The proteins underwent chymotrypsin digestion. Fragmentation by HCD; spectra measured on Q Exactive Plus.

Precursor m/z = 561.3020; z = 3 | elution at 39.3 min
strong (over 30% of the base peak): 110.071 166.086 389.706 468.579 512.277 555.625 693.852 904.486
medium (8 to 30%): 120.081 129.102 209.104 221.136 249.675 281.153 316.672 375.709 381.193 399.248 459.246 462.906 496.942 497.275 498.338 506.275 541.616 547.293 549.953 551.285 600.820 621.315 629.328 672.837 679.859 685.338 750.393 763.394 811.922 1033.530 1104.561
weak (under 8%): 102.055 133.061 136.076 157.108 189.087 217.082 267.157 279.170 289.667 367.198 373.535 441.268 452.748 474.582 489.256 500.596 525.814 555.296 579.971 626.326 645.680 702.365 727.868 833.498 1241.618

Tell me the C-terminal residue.
F, phenylalanine.

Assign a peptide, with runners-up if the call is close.
- RQRHAEPSRVGELF, high, 99%

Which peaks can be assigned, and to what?
555.625 [precursor-NH3^3], 693.852 [b12-NH3^2], 389.706 [b6^2], 904.486 [y8], 166.086 [y1], 110.071 [imm(H)], 629.328 [b11-NH3^2], 381.193 [b6-NH3^2], 120.081 [imm(F)], 750.393 [b13-NH3^2], 281.153 [b4-NH3^2], 221.136 [b3^2], 621.315 [y11^2], 551.285 [b9-NH3^2], 600.820 [b10-NH3^2], 316.672 [b5-NH3^2], 1033.530 [y9], 209.104 [HA internal], 763.394 [y13^2], 1104.561 [y10], 279.170 [y2], 441.268 [b3], 555.296 [precursor-H2O^3], 267.157 [b2-H2O], 1241.618 [y11], 289.667 [b4^2], 102.055 [imm(E)], 452.748 [y8^2], 626.326 [PSRVGE internal], 702.365 [b12^2]

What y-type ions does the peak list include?
y1, y2, y8, y9, y10, y11 and y13.